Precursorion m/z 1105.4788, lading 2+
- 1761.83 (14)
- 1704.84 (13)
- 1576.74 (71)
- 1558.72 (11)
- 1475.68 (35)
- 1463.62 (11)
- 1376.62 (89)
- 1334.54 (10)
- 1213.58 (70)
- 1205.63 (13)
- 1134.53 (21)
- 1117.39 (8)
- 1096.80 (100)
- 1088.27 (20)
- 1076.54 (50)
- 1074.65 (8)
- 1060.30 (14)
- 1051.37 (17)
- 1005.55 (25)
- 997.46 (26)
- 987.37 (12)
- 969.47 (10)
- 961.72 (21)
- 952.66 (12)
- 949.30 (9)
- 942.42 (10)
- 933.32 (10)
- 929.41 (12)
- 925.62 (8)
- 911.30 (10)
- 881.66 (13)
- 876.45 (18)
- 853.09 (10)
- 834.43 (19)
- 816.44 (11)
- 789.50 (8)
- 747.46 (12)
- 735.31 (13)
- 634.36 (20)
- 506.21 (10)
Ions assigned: 747.46 = y6; 876.45 = y7; 1005.55 = y8; 1076.54 = y9; 1213.58 = y10; 1376.62 = y11; 1475.68 = y12; 1576.74 = y13; 1761.83 = y15; 881.66 = y15^2; 961.72 = y16^2; 735.31 = b7; 834.43 = b8; 997.46 = b9; 1134.53 = b10; 1205.63 = b11; 1334.54 = b12; 1463.62 = b13; 952.66 = y16-H2O^2; 816.44 = b8-H2O; 969.47 = a9; 506.21 = b5 or y4; 634.36 = y5 or b6; 853.09 = y14^2 or b15^2; 1558.72 = b14-H2O or y13-H2O; 1704.84 = y14 or b15; 1096.80 = parent-H2O^2
Best match: C[Carbamidomethyl]GAC[Carbamidomethyl]GKTVYHAEEIQC[Carbamidomethyl]NGR (confidence 99%)
Chemical formula: C88H140N30O31S3; Error: -1.5 ppm; Intensity explained: 83%; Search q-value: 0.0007; Protein's organism: Pogona vitticeps; Observed mass: 2208.943 Da; Order not shown by the fragments: C1-A3, G5-K6, I14-R19

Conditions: Origin (species): Pogona vitticeps. The digest was prepared with trypsin. Acquisition instrument: Orbitrap Fusion Lumos. Fragment masses are of low resolution, good to about 0.5 m/z.